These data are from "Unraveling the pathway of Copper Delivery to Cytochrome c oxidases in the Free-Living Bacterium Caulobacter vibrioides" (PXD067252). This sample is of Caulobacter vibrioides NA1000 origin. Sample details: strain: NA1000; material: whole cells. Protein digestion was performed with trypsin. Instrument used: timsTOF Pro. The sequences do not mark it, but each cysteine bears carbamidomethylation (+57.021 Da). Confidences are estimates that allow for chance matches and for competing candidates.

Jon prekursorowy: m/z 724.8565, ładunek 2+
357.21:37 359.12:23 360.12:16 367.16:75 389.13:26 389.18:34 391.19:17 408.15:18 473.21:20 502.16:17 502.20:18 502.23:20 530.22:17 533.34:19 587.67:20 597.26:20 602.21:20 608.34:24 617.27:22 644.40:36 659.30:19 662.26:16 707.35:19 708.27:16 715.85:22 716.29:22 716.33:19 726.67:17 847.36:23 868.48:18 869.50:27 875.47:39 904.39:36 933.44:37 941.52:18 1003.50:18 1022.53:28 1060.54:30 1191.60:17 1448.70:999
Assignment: KEMGEDDIAAITR, good
PTMs: none | Theoretical neutral mass: 1447.6977 Da | Precursor mass error: +0.5 ppm | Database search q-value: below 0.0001 | Protein: site-specific DNA-methyltransferase (adenine-specific) (CCNA_00656, A0A0H3C6A9) | Taxon: Caulobacter vibrioides | Observed mass: 1447.698 Da | Residues whose order the peaks leave open: K1-M3, E5-D7, I8-R13
Interpreted peaks: 389.18 = b3 | 644.40 = y6 | 715.85 = prec-H2O++ | 1003.50 = y9 | 1060.54 = y10 | 1448.70 = prec